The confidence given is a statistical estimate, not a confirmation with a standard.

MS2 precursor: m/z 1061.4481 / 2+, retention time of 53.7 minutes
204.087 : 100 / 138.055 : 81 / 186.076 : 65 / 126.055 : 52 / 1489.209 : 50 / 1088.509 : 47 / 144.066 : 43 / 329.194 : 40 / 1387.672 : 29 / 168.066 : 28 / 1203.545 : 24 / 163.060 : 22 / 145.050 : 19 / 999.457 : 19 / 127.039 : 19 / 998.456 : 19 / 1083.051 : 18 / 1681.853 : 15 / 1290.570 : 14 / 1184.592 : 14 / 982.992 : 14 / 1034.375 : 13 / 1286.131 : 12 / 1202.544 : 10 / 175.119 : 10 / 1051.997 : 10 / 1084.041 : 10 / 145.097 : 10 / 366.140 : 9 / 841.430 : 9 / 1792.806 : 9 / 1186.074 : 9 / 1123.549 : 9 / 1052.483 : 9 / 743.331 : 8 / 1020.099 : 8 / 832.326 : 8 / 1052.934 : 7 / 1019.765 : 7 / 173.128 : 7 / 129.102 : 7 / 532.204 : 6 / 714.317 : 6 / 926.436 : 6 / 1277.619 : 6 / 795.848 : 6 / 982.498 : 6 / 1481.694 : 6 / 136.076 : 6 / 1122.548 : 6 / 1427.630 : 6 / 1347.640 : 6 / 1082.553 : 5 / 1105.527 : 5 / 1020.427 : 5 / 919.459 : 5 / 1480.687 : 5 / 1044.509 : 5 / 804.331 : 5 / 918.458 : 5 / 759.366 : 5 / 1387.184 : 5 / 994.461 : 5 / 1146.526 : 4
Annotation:
175.119  y1
1088.509  y12
1203.545  y13
1290.570  y14
1427.630  y15
714.317  y15(2+)
795.848  y16(2+)
532.204  b5
832.326  b7
804.331  a7
1052.934  parent-NH3(2+)
136.076  imm. Y
Sequence: [Gln->pyro-Glu]-QAYADYHSDPNGGSASAGQSR 90%
Modified residues: cyclisation to pyroglutamate on the N-terminus
Precursor mass error: +1.5 ppm
Matched intensity: 14%
Bond coverage: 6 of 20
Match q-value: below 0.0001
Precursor neutral mass: 2120.882 Da

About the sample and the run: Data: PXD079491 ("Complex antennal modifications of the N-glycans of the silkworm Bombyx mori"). Sample source (organism): Bombyx mori. The enzyme used for digestion was trypsin. Instrument: Q Exactive HF (fragmentation by HCD).